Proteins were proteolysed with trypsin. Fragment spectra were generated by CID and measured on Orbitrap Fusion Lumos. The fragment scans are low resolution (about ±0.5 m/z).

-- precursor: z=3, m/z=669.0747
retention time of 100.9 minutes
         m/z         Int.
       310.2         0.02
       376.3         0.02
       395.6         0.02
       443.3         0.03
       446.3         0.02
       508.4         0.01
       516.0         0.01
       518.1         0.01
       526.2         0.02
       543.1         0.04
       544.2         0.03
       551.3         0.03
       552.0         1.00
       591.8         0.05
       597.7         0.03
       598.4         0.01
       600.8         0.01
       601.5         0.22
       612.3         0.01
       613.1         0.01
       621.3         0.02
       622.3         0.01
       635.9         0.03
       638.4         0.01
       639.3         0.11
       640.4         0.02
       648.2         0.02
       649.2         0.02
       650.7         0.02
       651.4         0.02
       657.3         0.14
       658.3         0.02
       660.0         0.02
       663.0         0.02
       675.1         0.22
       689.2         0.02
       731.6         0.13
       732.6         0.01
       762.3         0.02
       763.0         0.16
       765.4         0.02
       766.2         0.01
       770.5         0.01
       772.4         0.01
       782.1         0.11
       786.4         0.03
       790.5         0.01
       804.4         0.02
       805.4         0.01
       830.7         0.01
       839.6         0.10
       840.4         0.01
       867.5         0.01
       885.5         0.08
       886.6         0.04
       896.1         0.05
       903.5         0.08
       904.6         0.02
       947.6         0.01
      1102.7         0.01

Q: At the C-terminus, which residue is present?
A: Lysine, symbol K.

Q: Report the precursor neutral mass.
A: Result 2004.202 Da; calc: (m/z − 1.00728) × 3.

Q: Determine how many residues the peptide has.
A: 14 amino acid residues.

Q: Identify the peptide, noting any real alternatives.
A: LTLDTIFVPNTGK[TMT6plex]K[TMT6plex], probability 99%

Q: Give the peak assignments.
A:
- 446.3: y4++
- 552.0: y6++
- 601.5: y7++
- 675.1: y8++
- 731.6: y9++
- 782.1: y10++
- 839.6: y11++
- 896.1: y12++
- 657.3: b6
- 804.4: b7
- 903.5: b8
- 526.2: b5-H2O
- 639.3: b6-H2O
- 786.4: b7-H2O
- 885.5: b8-H2O
- 663.0: precursor-H2O+++
- 640.4: b6-H2O iso1
- 658.3: b6 iso1
- 805.4: b7 iso1
- 886.6: b8-H2O iso1
- 904.6: b8 iso1